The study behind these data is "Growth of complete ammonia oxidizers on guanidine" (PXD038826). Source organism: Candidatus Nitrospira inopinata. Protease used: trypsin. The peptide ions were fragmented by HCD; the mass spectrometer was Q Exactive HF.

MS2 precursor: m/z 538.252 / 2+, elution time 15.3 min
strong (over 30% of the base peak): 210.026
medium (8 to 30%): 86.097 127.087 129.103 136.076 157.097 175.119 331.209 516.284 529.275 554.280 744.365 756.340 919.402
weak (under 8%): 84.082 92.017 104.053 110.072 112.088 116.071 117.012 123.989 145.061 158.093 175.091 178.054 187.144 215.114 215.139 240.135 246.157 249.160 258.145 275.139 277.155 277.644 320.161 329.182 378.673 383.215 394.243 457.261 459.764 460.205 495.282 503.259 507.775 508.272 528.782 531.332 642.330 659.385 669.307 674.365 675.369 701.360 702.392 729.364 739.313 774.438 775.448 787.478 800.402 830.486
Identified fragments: 175.119 [y1 +R], 246.157 [y2 +A], 383.215 [y3 +H], 554.280 [y5 +GN], 277.644 [y5²⁺], 669.307 [y6 +D], 756.340 [y7 +S], 378.673 [y7²⁺], 919.402 [y8 +Y], 460.205 [y8²⁺], 157.097 [b1 +[Carbamyl]-L], 320.161 [b2 +Y], 158.093 [y1-NH3], 739.313 [y7-NH3], 129.103 [a1], 86.097 [L/I immonium], 110.072 [H immonium], 112.088 [R-NH3 immonium], 136.076 [Y immonium]
Top hit: [Carbamyl]-LYSDGNHAR, 0.85
Modified residues: carbamylation on the N-terminus
Chemical formula: C44H66N16O16
Share of listed intensity explained: 37%
Bond coverage: 7 of 8
Organism: Candidatus Nitrospira
Observed mass: 1074.489 Da
Residues the ladder does not order: G5-N6